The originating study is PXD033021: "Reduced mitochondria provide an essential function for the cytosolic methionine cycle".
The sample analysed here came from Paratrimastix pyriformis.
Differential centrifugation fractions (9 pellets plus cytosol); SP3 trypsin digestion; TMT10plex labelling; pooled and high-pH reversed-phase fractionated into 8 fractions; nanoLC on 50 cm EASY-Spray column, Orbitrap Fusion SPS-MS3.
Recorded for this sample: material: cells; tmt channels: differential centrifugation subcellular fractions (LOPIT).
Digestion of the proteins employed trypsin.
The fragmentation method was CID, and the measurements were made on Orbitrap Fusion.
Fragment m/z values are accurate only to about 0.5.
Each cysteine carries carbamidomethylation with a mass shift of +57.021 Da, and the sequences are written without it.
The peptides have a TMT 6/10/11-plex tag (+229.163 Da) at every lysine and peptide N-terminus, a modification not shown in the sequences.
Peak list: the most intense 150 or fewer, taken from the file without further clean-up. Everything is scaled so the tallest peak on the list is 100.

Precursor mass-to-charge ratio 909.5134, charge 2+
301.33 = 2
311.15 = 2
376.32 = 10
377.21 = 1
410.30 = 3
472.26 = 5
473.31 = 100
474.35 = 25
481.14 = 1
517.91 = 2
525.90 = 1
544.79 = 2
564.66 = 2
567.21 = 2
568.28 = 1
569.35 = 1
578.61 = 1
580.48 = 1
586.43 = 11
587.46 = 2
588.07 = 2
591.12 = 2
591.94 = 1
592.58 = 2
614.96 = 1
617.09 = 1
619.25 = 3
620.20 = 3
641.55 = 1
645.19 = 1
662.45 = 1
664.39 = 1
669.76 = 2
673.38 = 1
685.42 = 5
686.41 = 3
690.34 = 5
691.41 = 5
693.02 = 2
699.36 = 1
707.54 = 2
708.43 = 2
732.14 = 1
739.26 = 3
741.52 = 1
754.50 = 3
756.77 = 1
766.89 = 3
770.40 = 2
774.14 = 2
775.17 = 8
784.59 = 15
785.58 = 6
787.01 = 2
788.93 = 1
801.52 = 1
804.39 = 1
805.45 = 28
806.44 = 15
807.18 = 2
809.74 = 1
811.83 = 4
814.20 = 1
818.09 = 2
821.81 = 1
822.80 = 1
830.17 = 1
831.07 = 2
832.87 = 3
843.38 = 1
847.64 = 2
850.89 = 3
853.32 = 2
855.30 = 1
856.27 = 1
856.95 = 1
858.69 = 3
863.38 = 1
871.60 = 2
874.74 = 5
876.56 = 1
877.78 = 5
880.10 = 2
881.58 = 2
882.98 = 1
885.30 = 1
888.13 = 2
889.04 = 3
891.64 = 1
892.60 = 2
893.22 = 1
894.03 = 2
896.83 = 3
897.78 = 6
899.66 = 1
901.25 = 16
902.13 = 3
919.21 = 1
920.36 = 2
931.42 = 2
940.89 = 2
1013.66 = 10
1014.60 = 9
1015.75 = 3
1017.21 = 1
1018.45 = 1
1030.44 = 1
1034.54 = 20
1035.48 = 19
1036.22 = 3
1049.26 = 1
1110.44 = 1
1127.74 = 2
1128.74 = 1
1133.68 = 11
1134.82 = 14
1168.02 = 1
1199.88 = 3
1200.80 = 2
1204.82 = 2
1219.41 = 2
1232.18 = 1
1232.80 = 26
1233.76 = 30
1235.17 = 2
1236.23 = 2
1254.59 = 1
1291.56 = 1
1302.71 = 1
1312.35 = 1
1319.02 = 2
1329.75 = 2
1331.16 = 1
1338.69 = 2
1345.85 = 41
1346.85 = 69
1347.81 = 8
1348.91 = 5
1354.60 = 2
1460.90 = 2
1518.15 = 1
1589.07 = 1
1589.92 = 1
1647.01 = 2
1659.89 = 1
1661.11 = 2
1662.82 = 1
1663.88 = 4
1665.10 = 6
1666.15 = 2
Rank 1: AGNFADNDVVIPK, 99%
Mods: only the fixed ones
Chemical formula: C76[13C]8H134N18[15N]2O24
Calculated monoisotopic mass: 1817.0089 Da
Matched intensity: 56%
Bonds covered: 9 of 12
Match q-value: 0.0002
Source protein: 60S acidic ribosomal protein P0 (PAPYR_723, A0ABQ8UW67)
Order not shown by the fragments: A1-N3, N7-D8
Marked peaks: y1 at 376.32 | y1 13C at 377.21 | b3 at 472.26 | y2 at 473.31 | y2 13C at 474.35 | y3 at 586.43 | y3 13C at 587.46 | b4 at 619.25 | y4 at 685.42 | y4 13C at 686.41 | b5 at 690.34 | y5 at 784.59 | y5 13C at 785.58 | b6 at 805.45 | b6 13C at 806.44 | y7 at 1013.66 | b8 at 1034.54 | b9 at 1133.68 | b10 at 1232.80 | y10-NH3 at 1329.75 | b11 at 1345.85 | y10 at 1346.85 | y10 13C at 1347.81